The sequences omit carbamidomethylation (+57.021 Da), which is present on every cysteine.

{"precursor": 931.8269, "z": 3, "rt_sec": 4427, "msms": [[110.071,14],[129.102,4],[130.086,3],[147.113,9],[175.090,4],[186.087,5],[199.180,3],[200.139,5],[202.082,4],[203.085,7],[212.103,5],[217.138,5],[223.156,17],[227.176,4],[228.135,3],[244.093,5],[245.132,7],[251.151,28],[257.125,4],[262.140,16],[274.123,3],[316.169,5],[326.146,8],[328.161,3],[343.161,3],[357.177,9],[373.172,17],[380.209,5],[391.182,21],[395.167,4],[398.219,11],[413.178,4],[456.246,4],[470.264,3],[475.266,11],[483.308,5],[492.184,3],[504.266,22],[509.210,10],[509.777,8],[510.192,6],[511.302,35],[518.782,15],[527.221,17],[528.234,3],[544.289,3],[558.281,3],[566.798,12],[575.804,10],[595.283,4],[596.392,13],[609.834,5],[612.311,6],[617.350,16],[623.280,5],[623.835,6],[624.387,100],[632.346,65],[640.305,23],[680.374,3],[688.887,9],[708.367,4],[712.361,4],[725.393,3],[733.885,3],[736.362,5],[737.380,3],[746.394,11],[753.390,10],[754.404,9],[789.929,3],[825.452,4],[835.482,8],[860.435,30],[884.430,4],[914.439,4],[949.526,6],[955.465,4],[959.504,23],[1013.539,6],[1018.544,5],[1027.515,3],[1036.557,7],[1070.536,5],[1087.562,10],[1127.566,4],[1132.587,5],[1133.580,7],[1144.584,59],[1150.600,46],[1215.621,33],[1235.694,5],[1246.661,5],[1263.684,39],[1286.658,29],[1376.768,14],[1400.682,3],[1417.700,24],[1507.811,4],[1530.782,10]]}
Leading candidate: HIFLLPNNSNIIMAAGQVNELIEDK, very high, 99%
Modifications: none
Theoretical neutral mass: 2792.4531 Da
Cleavages seen: 22 of 24
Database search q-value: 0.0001
Source protein: DAK2 domain-containing protein (GQ588_05500, A0A857DFT1)
Position in protein: 406-430
Species: Dehalobacter restrictus
Observed mass: 2792.459 Da
Residues the ladder does not order: H1-I2, P6-N7
Fragment ions:
624.387  b5
632.346  b11^2+
1144.584  y10
1150.600  b10
1263.684  b11
511.302  b4
1215.621  y11
860.435  y7
1286.658  y12
251.151  b2
1417.700  y13
640.305  int. PNNSNI
959.504  y8
504.266  y4
391.182  y3
223.156  a2
373.172  y3-H2O
527.221  int. PNNSN
262.140  y2
617.350  y5
518.782  b9^2+
110.071  imm H
1376.768  b12
596.392  a5
566.798  b10-H2O^2+
746.394  y6
398.219  b3
475.266  b8^2+
1530.782  y14
575.804  b10^2+
1087.562  y9
688.887  b12^2+
357.177  int. NEL
754.404  b13^2+
147.113  y1
509.777  b9-H2O^2+
326.146  int. PNN
835.482  b7
1036.557  b9
203.085  int. MA
245.132  int. IM
1133.580  b10-NH3
949.526  b8
623.835  b11-NH3^2+
1070.536  y9-NH3
316.169  int. IMA
380.209  b3-H2O
186.087  int. GQ
200.139  int. NI-CO
1132.587  b10-H2O
217.138  int. IM-CO
1018.544  b9-H2O
483.308  a4
1246.661  b11-NH3
244.093  int. NE
1235.694  a11
212.103  int. PN
413.178  int. PNNS
129.102  y1-H2O
257.125  int. AGQ
456.246  int. VNEL
1127.566  y10-NH3
1507.811  b13
175.090  int. MA-CO
227.176  int. LL
202.082  int. NS
825.452  b15^2+
680.374  b12-NH3^2+
228.135  int. NI
544.289  y9^2+
343.161  int. VNE
470.264  int. NELI
328.161  int. AAGQ
199.180  int. LL-CO
1400.682  y13-NH3
130.086  y1-NH3
789.929  b14^2+
274.123  int. MAA

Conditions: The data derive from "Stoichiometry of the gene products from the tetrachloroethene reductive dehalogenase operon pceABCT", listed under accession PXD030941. Sample: Dehalobacter restrictus. Digestion was done with trypsin. The instrument was Orbitrap Exploris 480, and the fragmentation method was HCD.